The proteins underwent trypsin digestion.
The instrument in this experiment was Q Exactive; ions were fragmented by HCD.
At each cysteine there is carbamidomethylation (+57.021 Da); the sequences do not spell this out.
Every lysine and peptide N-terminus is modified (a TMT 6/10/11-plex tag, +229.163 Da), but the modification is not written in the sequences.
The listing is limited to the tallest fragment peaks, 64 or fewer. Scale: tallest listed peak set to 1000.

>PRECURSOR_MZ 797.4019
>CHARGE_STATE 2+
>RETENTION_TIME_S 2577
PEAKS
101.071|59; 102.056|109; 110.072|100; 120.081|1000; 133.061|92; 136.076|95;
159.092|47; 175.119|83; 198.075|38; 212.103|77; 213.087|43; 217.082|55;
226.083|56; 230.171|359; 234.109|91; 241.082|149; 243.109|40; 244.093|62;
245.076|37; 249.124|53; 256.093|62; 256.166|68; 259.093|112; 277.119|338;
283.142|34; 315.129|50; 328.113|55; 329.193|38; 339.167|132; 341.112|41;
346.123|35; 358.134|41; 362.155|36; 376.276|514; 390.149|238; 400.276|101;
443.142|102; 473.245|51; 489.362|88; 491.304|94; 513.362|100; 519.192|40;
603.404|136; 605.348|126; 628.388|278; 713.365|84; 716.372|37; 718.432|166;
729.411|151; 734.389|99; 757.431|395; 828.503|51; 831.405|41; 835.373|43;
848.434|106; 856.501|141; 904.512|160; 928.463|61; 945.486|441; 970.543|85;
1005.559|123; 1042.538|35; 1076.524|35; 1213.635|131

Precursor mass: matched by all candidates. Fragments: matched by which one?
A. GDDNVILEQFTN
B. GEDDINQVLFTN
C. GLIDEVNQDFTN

Candidate C: GLIDEVNQDFTN. Per candidate, the matched b and y ions number 3 for A, 3 for B and 9 for C.

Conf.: confident, 99%
Fragment assignments: [(120.081, "Imm-F"), (757.431, "b5"), (230.171, "cleaved tag"), (628.388, "b4"), (856.501, "b6"), (1213.635, "b9"), (102.056, "Imm-E"), (400.276, "b2"), (513.362, "b3"), (133.061, "y1"), (234.109, "y2"), (970.543, "b7"), (101.071, "Imm-Q"), (217.082, "y2-NH3"), (828.503, "a6"), (358.134, "NQD internal")]